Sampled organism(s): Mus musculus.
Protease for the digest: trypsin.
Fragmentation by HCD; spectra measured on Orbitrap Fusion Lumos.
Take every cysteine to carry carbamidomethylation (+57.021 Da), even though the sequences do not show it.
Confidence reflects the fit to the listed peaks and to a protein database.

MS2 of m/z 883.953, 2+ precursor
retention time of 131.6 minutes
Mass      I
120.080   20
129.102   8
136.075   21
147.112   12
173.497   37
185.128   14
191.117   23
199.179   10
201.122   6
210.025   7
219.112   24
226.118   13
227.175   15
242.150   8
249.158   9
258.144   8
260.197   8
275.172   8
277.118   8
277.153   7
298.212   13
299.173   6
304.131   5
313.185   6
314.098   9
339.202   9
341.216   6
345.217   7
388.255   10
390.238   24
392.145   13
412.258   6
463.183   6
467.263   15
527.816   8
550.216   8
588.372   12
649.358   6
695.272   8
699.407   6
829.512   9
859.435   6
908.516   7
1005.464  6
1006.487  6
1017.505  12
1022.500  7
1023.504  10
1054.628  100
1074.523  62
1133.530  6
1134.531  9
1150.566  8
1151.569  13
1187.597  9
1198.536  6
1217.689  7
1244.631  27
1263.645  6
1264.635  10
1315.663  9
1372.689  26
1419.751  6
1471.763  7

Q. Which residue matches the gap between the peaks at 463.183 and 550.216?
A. A difference of 87.033 is observed; it matches serine (S), residue mass 87.032.

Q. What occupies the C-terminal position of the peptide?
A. K, that is, lysine.

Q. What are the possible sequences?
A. AFEDSYPQLQSIIQK - high

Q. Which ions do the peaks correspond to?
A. 147.112 y1, 275.172 y2, 388.255 y3, 588.372 y5, 829.512 y7, 1054.628 y9, 527.816 y9++, 1217.689 y10, 1419.751 y12, 219.112 b2, 463.183 b4, 550.216 b5, 129.102 y1-H2O, 258.144 y2-NH3, 699.407 y6-NH3, 695.272 b6-H2O, 191.117 a2, 339.202 int PQL, 392.145 int FED, 467.263 int PQLQ, 120.080 imm F, 136.075 imm Y
Probable second peptide in the scan: LLYLLQQETSSTELK (2+), giving 227.175 b2, 260.197 y2, 390.238 b3, 1022.500 y9, 1150.566 y10, 1263.645 y11